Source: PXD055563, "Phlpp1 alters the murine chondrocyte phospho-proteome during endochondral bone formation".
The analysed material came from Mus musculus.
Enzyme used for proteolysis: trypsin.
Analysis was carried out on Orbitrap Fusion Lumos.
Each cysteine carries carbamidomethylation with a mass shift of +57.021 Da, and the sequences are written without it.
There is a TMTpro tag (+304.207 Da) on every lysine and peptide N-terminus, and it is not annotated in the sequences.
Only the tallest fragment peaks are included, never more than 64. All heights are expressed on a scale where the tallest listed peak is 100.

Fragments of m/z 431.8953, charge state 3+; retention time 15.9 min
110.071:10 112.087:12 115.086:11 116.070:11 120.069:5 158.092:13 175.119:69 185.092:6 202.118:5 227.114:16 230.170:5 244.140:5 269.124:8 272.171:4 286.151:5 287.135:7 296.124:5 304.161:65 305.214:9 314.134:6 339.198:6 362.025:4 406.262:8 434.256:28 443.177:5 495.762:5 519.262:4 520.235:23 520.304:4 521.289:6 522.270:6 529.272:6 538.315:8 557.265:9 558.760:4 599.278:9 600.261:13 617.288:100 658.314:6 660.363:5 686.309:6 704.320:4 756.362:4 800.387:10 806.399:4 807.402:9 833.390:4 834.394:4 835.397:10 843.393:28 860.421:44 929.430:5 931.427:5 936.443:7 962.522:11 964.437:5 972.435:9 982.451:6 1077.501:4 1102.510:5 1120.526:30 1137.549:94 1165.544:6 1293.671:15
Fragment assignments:
y1 +R: 175.119
y2 +E: 304.161
y4 +SE: 520.235
y5 +P: 617.288
y7 +SR: 860.421
b1 +E: 434.256
b2 +S: 521.289
b3^2+ +R: 339.198
b6^2+ +PSE: 495.762
y1-NH3: 158.092
y2-H2O: 286.151
y2-NH3: 287.135
y5-H2O: 599.278
y5-NH3: 600.261
y6-NH3: 756.362
y7-NH3: 843.393
b3-NH3: 660.363
a1: 406.262
precursor: 1293.671
int. PS: 185.092
int. SR: 244.140
int. PSE-H2O: 296.124
int. PSE: 314.134
int. PSEE: 443.177
R-NH3 immonium: 112.087
whole tag: 305.214
Plausible peptides:
  ESRPSEER (very high, 99%)
Mods: only the fixed ones | Monoisotopic mass: 1292.6645 Da | Error: -0.4 ppm | Intensity explained: 58% | Bonds covered: 6 of 7 | Protein match: Eukaryotic translation initiation factor 3 subunit A (Eif3a, P23116) | Measured neutral mass: 1292.664 Da | Order not fixed by the main ion series: S5-E6